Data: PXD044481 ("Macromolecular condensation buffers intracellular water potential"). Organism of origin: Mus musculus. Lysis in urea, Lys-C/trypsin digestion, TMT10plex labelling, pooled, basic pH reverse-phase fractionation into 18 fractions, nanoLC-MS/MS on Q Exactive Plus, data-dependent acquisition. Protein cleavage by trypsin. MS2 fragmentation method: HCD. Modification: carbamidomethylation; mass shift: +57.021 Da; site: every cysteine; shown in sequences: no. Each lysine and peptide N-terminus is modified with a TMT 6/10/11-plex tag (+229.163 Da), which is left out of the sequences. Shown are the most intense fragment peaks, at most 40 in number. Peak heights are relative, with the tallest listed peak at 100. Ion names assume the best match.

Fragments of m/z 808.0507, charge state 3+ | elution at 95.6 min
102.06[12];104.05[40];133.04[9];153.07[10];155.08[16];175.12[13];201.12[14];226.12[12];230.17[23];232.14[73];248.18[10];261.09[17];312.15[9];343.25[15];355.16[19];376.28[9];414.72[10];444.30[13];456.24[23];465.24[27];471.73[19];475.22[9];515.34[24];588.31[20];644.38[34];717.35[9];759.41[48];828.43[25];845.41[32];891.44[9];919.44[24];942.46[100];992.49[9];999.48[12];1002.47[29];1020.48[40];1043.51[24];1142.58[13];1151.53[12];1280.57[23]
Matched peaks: 175.12: y1 | 232.14: y2 | 475.22: y4 | 588.31: y5 | 717.35: y6 | 845.41: y8 | 942.46: y9 | 471.73: y9(2+) | 1043.51: y10 | 1142.58: y11 | 343.25: b1 | 444.30: b2 | 515.34: b3 | 644.38: b4 | 759.41: b5 | 919.44: b6 | 1020.48: b7 | 1151.53: b8 | 1280.57: b9 | 1002.47: b7-H2O | 891.44: a6 | 992.49: a7 | 155.08: int(PG) | 201.12: int(VT) | 226.12: int(PGA) | 261.09: int(ME) | 355.16: int(PGAE) | 102.06: Imm-E | 104.05: Imm-M | 133.04: Imm-C(cam) | 230.17: tag ion
Peptide: ITAEDCTMEVTPGAEIQDGR (confidence 0.99)
Mods: only the fixed ones
Formula: C96[13C]4H165N26[15N]O38S2
Intensity explained: 85%
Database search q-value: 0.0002
Order not shown by the fragments: G13-A14, Q17-D18